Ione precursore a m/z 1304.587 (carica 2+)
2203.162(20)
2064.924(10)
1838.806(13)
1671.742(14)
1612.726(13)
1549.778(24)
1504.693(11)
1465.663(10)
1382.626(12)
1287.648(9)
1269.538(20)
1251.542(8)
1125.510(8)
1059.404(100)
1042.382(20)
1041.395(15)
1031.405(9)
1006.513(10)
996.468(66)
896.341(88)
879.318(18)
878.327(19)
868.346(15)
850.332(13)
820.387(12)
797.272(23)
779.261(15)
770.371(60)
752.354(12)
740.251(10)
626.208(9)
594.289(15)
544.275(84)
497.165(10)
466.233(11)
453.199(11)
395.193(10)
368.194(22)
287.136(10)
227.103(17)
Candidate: EDHDENGVYPLLTEPEPEPAAQTG (99%)
Modified residues: none; Theoretical neutral mass: 2607.1613 Da; Explained intensity: 90%
Peak identities: 544.275 y6; 770.371 y8; 996.468 y10; 1125.510 y11; 1549.778 y15; 497.165 b4; 626.208 b5; 740.251 b6; 797.272 b7; 896.341 b8; 1059.404 b9; 1269.538 b11; 1382.626 b12; 1612.726 b14; 1838.806 b16; 2064.924 b18; 287.136 y3-H2O; 752.354 y8-H2O; 779.261 b7-H2O; 878.327 b8-H2O; 879.318 b8-NH3; 1041.395 b9-H2O; 1042.382 b9-NH3; 1251.542 b11-H2O; 1465.663 b13-H2O; 868.346 a8; 1031.405 a9; 227.103 internal-EP; 368.194 internal-PAAQ; 395.193 internal-PEPA; 453.199 internal-EPEP; 466.233 internal-PEPAA; 594.289 internal-PEPAAQ

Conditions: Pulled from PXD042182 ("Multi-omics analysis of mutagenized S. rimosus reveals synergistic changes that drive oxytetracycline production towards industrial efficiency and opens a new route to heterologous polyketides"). The sample was sourced from Streptomyces rimosus subsp. rimosus. Experimental condition: material: cells. Digested with trypsin. Acquisition instrument: Q Exactive HF. Note that fragments of known charge are reported as if singly charged.